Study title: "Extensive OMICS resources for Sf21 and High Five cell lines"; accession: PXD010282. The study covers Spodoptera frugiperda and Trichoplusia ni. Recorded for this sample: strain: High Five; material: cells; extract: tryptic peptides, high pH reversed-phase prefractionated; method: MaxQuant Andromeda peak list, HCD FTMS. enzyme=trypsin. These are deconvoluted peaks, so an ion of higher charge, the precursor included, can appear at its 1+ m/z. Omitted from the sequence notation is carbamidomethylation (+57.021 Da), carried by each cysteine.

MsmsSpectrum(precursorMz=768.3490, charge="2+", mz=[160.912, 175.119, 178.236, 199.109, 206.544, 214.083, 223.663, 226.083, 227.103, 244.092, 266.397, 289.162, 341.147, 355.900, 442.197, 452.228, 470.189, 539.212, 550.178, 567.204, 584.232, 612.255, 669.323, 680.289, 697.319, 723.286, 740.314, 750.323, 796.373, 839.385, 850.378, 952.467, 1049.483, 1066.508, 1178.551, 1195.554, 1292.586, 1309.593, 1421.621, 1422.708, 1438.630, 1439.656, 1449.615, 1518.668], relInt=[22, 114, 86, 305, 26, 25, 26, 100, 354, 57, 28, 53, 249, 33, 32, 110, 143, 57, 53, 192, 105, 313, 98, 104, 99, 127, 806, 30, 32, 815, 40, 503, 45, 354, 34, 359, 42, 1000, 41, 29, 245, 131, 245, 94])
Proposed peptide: PENENLVQCYNR (99%)
PTMs: only the fixed ones; Calculated monoisotopic mass: 1534.6834 Da; Error: +0.0 ppm; Bonds covered: 11 of 11; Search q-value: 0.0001; Species: Trichoplusia ni; Neutral mass: 1534.683 Da
Peaks accounted for: 175.119 [y1], 199.109 [a2], 226.083 [internal EN-H2O], 227.103 [b2], 244.092 [internal EN], 289.162 [y2], 341.147 [b3], 442.197 [a4], 452.228 [y3], 470.189 [b4], 567.204 [b5-NH3], 584.232 [b5], 612.255 [y4], 669.323 [a6], 680.289 [b6-NH3], 697.319 [b6], 723.286 [y5-NH3], 740.314 [y5], 839.385 [y6], 952.467 [y7], 1049.483 [y8-NH3], 1066.508 [y8], 1195.554 [y9], 1309.593 [y10], 1421.621 [y11-NH3], 1438.630 [y11]